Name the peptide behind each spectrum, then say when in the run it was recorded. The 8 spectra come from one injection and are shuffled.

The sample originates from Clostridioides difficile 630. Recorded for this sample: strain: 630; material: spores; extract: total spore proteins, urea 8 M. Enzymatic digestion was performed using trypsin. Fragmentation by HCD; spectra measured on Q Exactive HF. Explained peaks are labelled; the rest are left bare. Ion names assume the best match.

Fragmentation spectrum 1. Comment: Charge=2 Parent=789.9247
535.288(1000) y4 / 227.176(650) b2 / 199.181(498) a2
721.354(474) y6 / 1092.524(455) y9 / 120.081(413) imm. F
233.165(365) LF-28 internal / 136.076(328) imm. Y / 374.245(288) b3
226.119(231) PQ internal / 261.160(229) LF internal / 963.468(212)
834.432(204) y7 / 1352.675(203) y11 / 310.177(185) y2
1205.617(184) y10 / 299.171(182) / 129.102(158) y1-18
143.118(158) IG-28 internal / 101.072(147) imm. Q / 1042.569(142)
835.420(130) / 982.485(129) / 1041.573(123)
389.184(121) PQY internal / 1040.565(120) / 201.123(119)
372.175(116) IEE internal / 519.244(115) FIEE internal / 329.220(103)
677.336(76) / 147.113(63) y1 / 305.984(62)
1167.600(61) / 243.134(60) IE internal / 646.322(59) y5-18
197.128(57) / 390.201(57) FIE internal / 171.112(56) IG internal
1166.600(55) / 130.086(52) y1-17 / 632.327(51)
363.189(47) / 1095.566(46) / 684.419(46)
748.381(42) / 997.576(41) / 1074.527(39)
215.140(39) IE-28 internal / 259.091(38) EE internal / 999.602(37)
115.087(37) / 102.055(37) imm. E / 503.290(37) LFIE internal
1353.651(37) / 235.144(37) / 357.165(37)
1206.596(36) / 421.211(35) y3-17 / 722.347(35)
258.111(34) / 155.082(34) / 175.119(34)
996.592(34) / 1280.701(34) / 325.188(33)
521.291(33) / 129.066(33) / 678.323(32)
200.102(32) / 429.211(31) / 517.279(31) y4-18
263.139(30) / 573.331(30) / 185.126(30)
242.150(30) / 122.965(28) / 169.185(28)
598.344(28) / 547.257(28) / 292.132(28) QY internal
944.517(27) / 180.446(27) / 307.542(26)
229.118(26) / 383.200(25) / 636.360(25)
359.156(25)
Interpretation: ILFIEEIGEPQYK (99%)
Retention time: 86.8 min

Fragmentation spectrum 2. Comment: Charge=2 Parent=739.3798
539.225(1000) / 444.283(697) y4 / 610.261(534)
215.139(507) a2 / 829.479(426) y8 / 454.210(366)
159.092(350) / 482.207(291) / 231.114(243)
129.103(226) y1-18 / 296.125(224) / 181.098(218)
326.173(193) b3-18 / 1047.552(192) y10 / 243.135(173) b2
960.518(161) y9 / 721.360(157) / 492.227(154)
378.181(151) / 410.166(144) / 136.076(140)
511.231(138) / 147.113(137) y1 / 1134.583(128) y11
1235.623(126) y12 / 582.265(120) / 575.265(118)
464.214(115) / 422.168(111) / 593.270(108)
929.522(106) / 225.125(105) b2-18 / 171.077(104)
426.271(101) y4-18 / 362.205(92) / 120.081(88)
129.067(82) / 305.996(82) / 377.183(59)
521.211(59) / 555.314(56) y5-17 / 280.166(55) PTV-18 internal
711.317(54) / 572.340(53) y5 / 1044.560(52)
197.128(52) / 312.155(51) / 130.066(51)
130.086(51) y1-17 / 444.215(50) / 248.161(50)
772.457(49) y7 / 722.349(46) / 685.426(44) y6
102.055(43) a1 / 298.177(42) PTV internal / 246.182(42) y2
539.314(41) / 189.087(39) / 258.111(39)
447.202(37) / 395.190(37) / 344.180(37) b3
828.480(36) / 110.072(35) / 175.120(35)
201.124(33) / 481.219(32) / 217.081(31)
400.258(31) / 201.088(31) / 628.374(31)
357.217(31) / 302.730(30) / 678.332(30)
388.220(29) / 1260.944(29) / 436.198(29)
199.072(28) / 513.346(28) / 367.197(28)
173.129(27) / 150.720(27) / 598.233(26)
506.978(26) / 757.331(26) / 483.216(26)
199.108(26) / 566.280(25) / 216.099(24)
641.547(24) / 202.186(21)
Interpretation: ELTSSMGSLQPTVK (99%)
Retention time: 53.6 min

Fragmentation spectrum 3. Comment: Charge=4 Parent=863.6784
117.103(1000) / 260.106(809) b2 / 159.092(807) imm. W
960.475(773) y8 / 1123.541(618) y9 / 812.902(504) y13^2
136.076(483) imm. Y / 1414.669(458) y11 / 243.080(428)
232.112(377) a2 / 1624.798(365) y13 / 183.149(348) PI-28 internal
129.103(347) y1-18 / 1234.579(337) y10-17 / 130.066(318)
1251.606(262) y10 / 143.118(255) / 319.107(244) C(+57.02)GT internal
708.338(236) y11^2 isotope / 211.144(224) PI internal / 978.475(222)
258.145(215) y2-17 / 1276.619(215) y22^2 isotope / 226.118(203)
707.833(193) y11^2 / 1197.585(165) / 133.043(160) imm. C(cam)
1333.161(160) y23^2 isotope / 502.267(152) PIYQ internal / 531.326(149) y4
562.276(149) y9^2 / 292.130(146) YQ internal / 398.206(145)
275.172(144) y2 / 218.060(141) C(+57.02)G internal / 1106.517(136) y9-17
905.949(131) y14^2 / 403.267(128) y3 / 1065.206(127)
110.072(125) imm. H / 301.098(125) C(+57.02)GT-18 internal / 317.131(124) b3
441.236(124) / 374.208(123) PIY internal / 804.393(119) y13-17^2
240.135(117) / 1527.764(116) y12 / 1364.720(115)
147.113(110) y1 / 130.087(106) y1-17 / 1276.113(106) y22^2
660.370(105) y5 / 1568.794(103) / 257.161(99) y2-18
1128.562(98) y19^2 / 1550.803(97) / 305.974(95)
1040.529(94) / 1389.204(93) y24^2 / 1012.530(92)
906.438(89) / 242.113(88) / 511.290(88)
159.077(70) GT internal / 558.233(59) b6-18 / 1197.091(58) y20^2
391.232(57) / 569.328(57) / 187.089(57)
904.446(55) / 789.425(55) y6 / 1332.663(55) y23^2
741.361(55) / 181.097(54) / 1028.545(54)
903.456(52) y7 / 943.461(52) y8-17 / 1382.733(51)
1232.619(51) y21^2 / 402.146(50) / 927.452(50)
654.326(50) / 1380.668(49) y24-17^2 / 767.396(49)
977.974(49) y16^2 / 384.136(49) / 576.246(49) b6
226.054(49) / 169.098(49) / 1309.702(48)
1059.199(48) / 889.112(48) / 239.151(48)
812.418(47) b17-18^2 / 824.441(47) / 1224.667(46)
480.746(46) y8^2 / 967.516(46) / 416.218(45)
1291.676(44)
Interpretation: VC(+57.02)GTTGVILSAHTSLGSWPIYQYGNEEQKQK (99%)
Retention time: 91.1 min

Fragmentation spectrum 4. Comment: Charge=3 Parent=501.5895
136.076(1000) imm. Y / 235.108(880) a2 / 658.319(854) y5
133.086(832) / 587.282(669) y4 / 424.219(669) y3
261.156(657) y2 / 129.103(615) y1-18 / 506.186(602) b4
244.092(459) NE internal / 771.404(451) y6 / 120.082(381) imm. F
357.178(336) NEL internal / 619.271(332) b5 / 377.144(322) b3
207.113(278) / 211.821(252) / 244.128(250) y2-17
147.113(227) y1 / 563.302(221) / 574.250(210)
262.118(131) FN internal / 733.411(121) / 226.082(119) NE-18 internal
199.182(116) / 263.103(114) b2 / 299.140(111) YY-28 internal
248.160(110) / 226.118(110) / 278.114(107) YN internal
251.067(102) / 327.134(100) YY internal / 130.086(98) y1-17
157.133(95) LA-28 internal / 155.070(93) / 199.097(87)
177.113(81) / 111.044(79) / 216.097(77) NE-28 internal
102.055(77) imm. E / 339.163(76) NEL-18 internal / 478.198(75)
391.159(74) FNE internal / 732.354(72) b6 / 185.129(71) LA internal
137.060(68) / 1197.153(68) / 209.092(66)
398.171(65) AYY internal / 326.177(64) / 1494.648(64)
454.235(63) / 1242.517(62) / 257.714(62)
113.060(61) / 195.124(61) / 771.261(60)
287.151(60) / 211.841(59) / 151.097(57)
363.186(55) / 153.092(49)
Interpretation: DFNELLLAYYNK (99%)
Retention time: 90.9 min

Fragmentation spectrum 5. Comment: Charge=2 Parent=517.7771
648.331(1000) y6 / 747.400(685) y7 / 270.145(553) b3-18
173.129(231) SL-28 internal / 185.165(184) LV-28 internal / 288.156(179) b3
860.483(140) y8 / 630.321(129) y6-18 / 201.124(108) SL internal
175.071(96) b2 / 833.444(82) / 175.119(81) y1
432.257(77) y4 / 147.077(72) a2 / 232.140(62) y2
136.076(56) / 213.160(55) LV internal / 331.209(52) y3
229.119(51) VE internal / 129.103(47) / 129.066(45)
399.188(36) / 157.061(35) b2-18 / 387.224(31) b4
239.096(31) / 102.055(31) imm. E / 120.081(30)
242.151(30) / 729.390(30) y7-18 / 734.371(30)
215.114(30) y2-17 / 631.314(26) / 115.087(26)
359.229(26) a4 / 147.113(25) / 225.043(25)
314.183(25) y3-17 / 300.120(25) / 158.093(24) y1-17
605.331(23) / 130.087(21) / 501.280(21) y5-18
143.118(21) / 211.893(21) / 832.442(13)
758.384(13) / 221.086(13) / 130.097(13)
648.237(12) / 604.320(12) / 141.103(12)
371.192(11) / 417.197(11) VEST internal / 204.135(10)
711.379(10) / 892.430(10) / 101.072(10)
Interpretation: SSLVESTVGR (99%)
Retention time: 33.6 min

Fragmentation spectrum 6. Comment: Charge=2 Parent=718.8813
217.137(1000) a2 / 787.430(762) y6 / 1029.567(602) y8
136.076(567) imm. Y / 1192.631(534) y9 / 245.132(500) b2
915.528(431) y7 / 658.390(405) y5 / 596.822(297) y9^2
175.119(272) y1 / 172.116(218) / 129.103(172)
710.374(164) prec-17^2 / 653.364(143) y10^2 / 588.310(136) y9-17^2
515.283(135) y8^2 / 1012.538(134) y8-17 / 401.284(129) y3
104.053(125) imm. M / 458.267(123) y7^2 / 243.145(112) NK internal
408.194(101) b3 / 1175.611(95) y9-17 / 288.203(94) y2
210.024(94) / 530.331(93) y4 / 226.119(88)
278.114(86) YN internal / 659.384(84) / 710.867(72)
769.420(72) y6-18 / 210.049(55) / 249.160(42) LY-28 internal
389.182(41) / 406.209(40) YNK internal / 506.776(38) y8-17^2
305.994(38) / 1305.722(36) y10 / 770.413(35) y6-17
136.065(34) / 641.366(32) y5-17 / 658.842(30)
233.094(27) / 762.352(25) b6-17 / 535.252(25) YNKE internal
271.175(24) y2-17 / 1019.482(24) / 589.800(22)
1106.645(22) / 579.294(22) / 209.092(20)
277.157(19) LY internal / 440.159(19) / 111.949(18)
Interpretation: MLYNKEQELLR (99%)
Retention time: 43.6 min

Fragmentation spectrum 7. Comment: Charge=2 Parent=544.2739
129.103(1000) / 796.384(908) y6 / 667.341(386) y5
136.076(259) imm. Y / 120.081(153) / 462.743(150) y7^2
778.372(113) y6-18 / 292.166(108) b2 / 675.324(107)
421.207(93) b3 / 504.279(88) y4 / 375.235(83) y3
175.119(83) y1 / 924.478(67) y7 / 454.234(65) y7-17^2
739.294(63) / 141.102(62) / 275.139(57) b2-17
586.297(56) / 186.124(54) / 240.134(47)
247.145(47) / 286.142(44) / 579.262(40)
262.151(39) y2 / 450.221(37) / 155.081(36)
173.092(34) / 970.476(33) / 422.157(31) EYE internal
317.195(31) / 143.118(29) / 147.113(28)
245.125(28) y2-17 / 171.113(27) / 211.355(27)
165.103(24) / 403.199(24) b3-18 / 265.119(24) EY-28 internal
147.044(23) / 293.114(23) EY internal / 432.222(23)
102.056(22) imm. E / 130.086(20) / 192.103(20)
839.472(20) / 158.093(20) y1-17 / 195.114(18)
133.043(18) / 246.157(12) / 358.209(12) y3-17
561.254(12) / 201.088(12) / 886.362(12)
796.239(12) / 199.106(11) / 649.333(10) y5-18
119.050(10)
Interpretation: YKEYEISR (99%)
Looks chimeric with: EAFC(+57.02)ESSEK [z=2] - y1 147.113, b2 201.088, y4 450.221, y5 579.262, y6 739.294, y7 886.362
Retention time: 22.3 min

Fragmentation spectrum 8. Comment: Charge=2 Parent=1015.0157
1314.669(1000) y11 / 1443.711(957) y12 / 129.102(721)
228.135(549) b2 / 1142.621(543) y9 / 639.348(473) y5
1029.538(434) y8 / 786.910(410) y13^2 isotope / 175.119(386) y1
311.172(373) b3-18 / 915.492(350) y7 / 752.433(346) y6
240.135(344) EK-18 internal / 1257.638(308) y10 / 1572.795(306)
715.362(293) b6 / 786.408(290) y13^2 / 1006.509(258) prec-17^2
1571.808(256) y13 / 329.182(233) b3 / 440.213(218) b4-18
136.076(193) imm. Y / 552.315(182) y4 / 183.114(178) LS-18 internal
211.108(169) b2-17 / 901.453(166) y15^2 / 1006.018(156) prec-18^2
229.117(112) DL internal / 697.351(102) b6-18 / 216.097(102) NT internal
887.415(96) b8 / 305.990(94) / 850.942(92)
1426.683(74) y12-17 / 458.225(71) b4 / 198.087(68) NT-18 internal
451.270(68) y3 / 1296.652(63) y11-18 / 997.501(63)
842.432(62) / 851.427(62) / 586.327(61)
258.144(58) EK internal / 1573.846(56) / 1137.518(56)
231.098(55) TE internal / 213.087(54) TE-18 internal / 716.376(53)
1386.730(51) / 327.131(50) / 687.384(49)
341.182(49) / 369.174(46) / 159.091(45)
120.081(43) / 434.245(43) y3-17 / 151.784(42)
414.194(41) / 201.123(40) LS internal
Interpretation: LNTEKEGDLNYLSTYLR (99%)
Retention time: 72.0 min